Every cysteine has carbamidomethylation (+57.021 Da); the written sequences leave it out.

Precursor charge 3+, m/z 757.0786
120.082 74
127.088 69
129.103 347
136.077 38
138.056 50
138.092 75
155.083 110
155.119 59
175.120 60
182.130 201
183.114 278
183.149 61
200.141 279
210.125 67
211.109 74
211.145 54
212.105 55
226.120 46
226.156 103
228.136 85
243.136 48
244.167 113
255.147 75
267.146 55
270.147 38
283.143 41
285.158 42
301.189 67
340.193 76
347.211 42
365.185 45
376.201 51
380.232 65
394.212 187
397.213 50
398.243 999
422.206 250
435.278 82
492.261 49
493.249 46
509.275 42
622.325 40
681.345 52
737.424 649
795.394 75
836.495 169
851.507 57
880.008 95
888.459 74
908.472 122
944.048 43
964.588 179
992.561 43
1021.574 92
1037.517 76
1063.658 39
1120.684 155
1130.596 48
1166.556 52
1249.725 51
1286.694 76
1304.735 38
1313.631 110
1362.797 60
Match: QVGPGAGPLELEGVKVPLEPGPK as its M+1 isotope
Certainty: 90%
Elemental formula: C103H170N26O31
Monoisotopic mass: 2267.2525 Da
Backbone bonds with an ion: 15 of 22
Fragment assignments:
* 398.243 = y4
* 737.424 = y7
* 129.103 = y1-H2O
* 200.141 = a2
* 422.206 = b5-NH3
* 964.588 = y9
* 836.495 = y8
* 1120.684 = y11
* 244.167 = y2
* 155.083 = int(GP)
* 226.156 = y2-H2O
* 880.008 = y17++
* 228.136 = b2
* 1286.694 = b14-H2O
* 888.459 = b10-H2O
* 211.109 = b2-NH3
* 127.088 = int(GP-CO)
* 210.125 = b2-H2O
* 301.189 = y3
* 380.232 = y4-H2O
* 183.149 = int(PL-CO)
* 1362.797 = y13
* 851.507 = y16++
* 212.105 = int(GPG)
* 267.146 = b3-H2O
* 211.145 = int(PL)
* 1249.725 = y12
* 397.213 = int(GPLE)
* 492.261 = b6-H2O
* 243.136 = int(LE)
* 1130.596 = b12-H2O
* 226.120 = int(PGA)
* 493.249 = b6-NH3
* 365.185 = b4-NH3
* 992.561 = y20++
* 944.048 = y19++
* 285.158 = b3
* 509.275 = y5-H2O
* 283.143 = int(GPGA)
* 1063.658 = y10

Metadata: Source organism: Homo sapiens. The fragmentation method was HCD.